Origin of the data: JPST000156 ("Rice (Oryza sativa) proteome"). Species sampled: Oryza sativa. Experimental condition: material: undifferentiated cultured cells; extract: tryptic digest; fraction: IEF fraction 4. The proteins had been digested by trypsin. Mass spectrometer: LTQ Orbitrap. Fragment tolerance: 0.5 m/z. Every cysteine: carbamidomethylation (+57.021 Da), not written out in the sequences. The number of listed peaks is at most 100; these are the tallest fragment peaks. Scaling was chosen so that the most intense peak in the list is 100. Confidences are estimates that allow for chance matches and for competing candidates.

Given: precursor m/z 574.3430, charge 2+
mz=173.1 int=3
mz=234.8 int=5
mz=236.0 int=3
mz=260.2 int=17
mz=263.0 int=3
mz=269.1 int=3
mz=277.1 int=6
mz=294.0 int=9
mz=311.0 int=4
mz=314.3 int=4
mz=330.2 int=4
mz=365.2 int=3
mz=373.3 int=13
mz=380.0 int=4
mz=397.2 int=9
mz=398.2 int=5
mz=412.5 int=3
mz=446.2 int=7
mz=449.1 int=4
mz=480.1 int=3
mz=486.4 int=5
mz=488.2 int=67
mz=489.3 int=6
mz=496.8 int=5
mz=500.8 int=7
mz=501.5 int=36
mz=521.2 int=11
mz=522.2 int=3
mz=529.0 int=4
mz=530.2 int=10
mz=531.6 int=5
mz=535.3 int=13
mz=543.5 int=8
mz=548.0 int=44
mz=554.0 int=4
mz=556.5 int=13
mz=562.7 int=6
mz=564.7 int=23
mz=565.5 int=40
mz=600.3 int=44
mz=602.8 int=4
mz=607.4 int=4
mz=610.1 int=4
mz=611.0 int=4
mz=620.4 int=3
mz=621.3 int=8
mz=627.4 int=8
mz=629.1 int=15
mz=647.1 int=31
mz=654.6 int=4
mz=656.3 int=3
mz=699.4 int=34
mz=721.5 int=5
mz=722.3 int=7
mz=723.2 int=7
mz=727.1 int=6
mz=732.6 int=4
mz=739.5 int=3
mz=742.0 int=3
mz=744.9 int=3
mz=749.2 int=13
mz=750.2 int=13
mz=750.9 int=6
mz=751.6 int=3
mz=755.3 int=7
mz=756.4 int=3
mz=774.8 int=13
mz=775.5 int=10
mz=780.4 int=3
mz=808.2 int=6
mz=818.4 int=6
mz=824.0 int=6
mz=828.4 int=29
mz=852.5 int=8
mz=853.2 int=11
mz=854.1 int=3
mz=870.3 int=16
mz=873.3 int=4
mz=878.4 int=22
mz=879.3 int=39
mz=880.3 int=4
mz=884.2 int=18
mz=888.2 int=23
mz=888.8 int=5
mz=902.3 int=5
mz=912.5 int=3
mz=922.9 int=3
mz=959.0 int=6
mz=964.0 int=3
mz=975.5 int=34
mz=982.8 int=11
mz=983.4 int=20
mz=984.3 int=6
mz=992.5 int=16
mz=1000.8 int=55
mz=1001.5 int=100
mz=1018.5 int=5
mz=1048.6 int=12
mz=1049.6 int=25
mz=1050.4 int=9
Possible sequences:
#1 ATFEVVQLLK (0.99)
Modified residues: none | Elemental formula: C54H90N12O15 | Calculated monoisotopic mass: 1146.6649 Da | Matched intensity: 49% | Bond coverage: 8 of 9 | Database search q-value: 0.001 | Measured neutral mass: 1146.671 Da
Marked peaks: {"173.1": "b2", "260.2": "y2", "373.3": "y3", "449.1": "b4", "488.2": "y8(2+)", "501.5": "y4", "530.2": "b5-H2O", "548.0": "b5", "565.5": "p-H2O(2+)", "600.3": "y5", "629.1": "b6-H2O", "647.1": "b6", "699.4": "y6", "775.5": "b7", "828.4": "y7", "870.3": "b8-H2O", "888.2": "b8", "975.5": "y8", "983.4": "b9-H2O", "1001.5": "b9"}